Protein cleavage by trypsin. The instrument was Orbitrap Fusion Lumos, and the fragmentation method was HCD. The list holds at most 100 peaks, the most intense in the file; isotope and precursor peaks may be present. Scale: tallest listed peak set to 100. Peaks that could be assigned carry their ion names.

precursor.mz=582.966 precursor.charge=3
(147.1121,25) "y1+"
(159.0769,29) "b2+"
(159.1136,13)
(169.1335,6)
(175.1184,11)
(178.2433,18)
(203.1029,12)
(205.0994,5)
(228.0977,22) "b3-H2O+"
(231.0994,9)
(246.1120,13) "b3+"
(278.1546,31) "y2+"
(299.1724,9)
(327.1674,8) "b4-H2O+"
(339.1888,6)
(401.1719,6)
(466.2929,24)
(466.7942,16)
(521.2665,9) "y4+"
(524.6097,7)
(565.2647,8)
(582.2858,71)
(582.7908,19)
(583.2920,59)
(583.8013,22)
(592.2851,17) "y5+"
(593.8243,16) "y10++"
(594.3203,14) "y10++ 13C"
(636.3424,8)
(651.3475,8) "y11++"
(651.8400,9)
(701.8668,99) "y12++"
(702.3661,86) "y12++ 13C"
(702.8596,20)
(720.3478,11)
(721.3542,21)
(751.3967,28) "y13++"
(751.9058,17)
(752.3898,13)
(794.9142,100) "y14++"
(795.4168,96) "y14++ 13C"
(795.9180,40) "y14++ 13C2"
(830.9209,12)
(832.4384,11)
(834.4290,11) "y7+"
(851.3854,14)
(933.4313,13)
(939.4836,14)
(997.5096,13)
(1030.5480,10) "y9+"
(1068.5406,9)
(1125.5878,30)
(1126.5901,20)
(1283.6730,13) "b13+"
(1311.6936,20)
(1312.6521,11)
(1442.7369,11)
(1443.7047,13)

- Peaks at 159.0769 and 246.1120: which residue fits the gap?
  The step is 87.0351; serine (S) has residue mass 87.0320 and matches it.

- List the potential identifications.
  SASVTDRPVIEAGWMK
Estimated confidence: secure
Other candidates: nothing close

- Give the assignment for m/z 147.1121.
  The m/z 147.1121 peak is y1+, meaning the last residue (K), charge 1+.

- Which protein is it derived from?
  Choline dehydrogenase (A0A515J4I8, Pyropia yezoensis), residues 534 to 549 (shared; other genes: 1).

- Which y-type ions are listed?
  y1, y2, y4, y5, y7, y9, y10, y11, y12, y13 and y14.

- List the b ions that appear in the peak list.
  b2, b3 and b13.